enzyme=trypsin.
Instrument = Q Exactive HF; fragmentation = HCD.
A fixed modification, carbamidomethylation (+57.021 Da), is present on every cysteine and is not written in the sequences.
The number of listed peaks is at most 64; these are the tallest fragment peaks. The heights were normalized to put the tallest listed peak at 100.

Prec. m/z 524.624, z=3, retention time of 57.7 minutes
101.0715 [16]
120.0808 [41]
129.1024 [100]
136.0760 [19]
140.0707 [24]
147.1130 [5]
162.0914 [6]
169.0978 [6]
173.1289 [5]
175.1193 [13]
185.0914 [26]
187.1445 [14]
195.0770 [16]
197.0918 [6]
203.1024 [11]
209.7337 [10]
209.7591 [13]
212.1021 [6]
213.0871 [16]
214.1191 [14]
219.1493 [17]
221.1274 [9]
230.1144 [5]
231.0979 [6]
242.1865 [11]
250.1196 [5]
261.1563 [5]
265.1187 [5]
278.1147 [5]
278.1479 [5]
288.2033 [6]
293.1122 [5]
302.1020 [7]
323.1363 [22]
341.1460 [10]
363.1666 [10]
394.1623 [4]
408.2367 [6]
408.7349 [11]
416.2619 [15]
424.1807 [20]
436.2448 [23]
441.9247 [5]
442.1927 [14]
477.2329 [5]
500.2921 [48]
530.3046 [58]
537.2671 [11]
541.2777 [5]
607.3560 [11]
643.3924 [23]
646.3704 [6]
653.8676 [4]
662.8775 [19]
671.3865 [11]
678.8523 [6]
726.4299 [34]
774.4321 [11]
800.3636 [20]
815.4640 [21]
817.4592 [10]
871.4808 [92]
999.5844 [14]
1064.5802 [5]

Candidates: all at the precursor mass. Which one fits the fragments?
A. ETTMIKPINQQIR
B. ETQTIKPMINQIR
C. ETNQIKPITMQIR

Option B.

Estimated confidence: very high, 99%
Fragment matches:
175.12 y1 +R
288.20 y2 +I
416.26 y3 +Q
530.30 y4 +N
643.39 y5 +I
774.43 y6 +M
871.48 y7 +P
436.24 y7++
999.58 y8 +K
500.29 y8++
607.36 y10++ +TI
671.39 y11++ +Q
231.10 b2 +ET
662.88 y11-NH3++
213.09 b2-H2O
341.15 b3-H2O
442.19 b4-H2O
203.10 a2
101.07 Imm-Q